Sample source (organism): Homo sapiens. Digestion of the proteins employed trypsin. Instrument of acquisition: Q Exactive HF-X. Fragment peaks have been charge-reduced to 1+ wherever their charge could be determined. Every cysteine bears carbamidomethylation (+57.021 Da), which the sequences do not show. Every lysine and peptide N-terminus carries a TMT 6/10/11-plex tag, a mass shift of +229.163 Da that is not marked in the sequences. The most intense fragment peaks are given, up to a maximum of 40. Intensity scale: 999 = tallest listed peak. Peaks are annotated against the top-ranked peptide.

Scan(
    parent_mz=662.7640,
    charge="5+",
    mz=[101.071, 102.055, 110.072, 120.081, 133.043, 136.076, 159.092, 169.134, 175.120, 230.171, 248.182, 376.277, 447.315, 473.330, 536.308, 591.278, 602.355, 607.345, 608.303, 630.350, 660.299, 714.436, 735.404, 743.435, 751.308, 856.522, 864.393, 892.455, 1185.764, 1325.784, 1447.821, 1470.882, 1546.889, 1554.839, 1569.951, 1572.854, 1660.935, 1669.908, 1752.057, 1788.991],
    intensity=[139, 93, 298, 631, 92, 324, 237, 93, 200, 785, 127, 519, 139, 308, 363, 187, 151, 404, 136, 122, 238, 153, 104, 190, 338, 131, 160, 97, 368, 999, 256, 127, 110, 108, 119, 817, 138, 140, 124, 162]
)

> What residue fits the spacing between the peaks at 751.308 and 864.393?
The gap equals 113.085 and corresponds to leucine or isoleucine (L/I), which has a residue mass of 113.084.

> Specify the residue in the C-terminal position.
Residue: lysine (K).

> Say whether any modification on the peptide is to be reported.
The answer is no.

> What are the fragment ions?
101.071 = imm Q, 102.055 = imm E, 133.043 = imm C(cam), 230.171 = tag ion, 376.277 = y1, 536.308 = y2, 591.278 = b3, 607.345 = y3, 735.404 = y4, 751.308 = b4, 864.393 = b5, 1447.821 = b8, 1546.889 = b9, 1660.935 = b10, 1788.991 = b11

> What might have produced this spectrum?
SCNCLLLKVNQIGSVTESLQACK [secure, 99%]

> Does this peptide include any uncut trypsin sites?
No cut occurred after K8, so the count is 1.

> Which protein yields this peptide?
Alpha-enolase (ENO1, P06733), residues 336 to 358.

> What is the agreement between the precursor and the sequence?
The m/z should be 662.7645 in theory, so the error is -0.8 ppm.

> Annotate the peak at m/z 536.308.
m/z 536.308 is assigned as y2, that is, the last 2 residues (CK), charge 1+.